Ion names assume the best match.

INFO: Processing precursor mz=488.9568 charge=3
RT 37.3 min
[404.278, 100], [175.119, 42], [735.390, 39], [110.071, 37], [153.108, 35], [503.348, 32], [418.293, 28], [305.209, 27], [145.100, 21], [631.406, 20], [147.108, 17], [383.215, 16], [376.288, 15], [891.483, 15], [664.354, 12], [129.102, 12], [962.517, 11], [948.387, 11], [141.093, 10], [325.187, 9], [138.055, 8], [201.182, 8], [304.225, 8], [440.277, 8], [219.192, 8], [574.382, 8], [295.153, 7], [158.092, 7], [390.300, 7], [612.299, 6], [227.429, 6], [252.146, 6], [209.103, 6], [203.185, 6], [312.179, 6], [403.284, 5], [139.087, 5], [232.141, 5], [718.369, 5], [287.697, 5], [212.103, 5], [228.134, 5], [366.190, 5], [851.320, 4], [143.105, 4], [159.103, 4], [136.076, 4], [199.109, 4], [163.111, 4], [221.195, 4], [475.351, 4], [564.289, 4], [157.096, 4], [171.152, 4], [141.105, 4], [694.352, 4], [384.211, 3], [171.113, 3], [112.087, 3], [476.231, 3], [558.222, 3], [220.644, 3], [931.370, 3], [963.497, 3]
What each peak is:
175.119 y1 +R
312.179 y2 +H
383.215 y3 +A
664.354 y6 +N(-17.03)AL
735.390 y7 +A
891.483 y9 +GV
962.517 y10 +A
404.278 b1 +(+304.21)-V
503.348 b2 +V
574.382 b3 +A
631.406 b4 +G
158.092 y1-NH3
295.153 y2-NH3
366.190 y3-NH3
718.369 y7-NH3
376.288 a1
475.351 a2
129.102 GV-CO internal
157.096 GV internal
171.113 VA internal
209.103 AH internal
228.134 VAG internal
110.071 imm H
112.087 imm R-NH3
Peptide: (+304.21)-VVAGVAN(-17.03)ALAHR
ID confidence: 70%
Alternatives: other [30%]
Neutral mass: 1463.849 Da

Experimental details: Sampled organism(s): Capra hircus. Sample conditions: strain: Anhui white goat; material: ovary; itraq mix: prepubertal and pubertal ovaries. Cleaved with trypsin. Acquisition instrument: Q Exactive HF.